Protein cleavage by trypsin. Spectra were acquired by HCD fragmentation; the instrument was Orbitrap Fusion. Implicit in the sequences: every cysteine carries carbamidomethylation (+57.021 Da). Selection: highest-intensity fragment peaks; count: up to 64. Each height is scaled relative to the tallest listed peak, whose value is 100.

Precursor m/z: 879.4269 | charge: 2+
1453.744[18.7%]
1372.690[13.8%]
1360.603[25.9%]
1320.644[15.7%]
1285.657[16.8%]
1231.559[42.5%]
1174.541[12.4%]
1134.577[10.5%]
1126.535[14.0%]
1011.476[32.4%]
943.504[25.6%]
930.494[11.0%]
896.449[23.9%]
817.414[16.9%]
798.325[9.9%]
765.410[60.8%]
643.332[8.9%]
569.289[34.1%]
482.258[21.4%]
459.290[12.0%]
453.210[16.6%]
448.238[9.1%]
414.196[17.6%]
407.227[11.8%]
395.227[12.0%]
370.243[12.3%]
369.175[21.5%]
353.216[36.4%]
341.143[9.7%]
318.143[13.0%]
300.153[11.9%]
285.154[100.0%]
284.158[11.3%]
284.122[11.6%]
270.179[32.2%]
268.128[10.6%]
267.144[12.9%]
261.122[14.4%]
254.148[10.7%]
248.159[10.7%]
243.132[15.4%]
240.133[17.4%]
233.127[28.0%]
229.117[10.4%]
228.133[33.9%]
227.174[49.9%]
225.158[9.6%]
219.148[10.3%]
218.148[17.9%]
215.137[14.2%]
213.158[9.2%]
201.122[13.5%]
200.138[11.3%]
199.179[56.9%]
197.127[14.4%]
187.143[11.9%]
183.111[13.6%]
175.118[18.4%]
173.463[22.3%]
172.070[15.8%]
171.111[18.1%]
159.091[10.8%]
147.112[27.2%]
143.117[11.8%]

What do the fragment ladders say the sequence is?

With a charge of 2+, the precursor at m/z 879.4269 amounts to 1756.839 Da as a neutral molecule.

With water plus a proton (19.018) as the starting point, the y ladder from the C-terminus reads:
y1 147.112: +128.094 = K
y2 248.159: +101.047 = T
y3 395.227: +147.068 = F
y4 482.258: +87.031 = S
y5 569.289: +87.031 = S
y7 765.410: +196.121 = perhaps P + V (order unknown)
y8 896.449: +131.039 = M
y9 1011.476: +115.027 = D
y10 1174.541: +163.065 = Y
y11 1231.559: +57.018 = G
y12 1360.603: +129.044 = E
The whole peptide (MH+) lies 397.24 above the last y ion, matching a gap, left open

b series, N-terminal residue first, counted from a proton (1.007):
b2 228.133: +227.126 = perhaps A + R, or L/I + N, or Q + V (order unknown)
b3 285.154: +57.021 = G

b 285.154 plus y 1360.603 differs from the neutral mass plus two protons by 113.10 = L/I

The steps fix [227.126 Da]GLEGYDM[196.121 Da]SSFTK, where a mass stands for residues that they leave open. Each L may be isoleucine.

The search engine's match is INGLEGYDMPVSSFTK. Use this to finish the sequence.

227.126 Da is IN, whose residues add up to 227.127.
196.121 Da is PV, whose residues add up to 196.121.
Calculated mass 1756.834 Da; observed 1756.839 Da.

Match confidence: 99%
Identified fragments: y1 +K 147.112, y2 +T 248.159, y3 +F 395.227, y4 +S 482.258, y5 +S 569.289, y7 +PV 765.410, y8 +M 896.449, y9 +D 1011.476, y10 +Y 1174.541, y11 +G 1231.559, y12 +E 1360.603, b2 +IN 228.133, b3 +G 285.154, b3-H2O 267.144, b3-NH3 268.128, a2 200.138, int. PVS 284.158, int. GLE 300.153, int. NGLE 414.196